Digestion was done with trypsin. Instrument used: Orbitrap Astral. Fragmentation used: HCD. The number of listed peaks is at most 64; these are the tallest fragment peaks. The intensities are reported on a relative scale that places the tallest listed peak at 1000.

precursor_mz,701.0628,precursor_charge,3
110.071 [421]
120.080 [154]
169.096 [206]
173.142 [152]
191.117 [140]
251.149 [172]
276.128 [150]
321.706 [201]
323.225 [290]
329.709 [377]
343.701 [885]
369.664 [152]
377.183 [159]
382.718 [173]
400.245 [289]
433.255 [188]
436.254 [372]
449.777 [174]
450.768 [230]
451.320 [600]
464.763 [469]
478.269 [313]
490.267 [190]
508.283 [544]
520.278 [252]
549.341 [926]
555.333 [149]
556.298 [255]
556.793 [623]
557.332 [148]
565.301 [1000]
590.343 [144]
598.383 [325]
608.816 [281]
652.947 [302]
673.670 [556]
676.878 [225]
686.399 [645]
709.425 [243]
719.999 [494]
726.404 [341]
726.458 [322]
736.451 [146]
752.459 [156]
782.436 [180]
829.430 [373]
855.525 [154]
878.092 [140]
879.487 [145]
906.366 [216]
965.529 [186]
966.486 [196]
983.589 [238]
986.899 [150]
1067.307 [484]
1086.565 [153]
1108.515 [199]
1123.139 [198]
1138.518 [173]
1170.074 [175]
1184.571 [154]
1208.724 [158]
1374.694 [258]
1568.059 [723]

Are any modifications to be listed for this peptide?
Yes. Mods: a TMTpro tag on the N-terminus and a TMTpro tag on K12.

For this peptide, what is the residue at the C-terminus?
Lysine, K.

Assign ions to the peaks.
110.071 Imm-H
120.080 Imm-F
251.149 int IH
343.701 b3++
400.245 b4++
436.254 b1+
451.320 y1+
464.763 b5++
508.283 b6++
549.341 b2+
556.298 b7-H2O++
556.793 b7-NH3++
565.301 b7++
598.383 y2+
686.399 b3+
709.425 y3-NH3+
726.458 y3+

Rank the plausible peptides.
[TMTpro]-MIHLESNFVQFK[TMTpro] 0.99

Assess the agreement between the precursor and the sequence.
-1.0 ppm, based on a calculated m/z of 701.0635.